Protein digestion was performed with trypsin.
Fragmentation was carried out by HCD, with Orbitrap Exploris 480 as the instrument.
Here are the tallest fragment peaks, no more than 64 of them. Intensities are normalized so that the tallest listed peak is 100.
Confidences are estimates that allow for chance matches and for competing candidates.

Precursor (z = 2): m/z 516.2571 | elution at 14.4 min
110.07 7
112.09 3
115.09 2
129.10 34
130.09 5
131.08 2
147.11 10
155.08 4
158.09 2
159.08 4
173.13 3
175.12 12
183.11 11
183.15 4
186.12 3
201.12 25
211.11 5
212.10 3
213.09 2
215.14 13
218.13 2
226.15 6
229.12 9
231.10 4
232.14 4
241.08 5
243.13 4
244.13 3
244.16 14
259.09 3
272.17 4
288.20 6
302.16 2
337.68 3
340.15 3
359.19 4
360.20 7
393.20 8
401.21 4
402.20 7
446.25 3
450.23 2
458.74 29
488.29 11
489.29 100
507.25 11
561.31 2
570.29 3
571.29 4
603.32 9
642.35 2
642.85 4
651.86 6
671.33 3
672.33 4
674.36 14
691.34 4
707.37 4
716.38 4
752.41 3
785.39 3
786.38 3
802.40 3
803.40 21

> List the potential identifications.
EVEADKQGR, 0.99

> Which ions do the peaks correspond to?
112.09  Imm-R-NH3
158.09  y1-NH3
175.12  y1
201.12  a2
211.11  b2-H2O
229.12  b2
232.14  y2
302.16  y5++
337.68  y6++
340.15  b3-H2O
360.20  y3
393.20  y7-H2O++
402.20  y7++
488.29  y4
507.25  p-H2O++
603.32  y5
674.36  y6
785.39  y7-H2O
803.40  y7

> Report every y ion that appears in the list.
y1, y2, y3, y4, y5, y6 and y7.

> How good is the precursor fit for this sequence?
Referenced to the computed m/z of 516.2594, the error is -4.5 ppm.

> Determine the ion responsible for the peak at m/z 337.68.
m/z 337.68, ion y6++, the last 6 residues (ADKQGR), charge 2+.

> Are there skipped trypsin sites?
Missed after K6; count 1.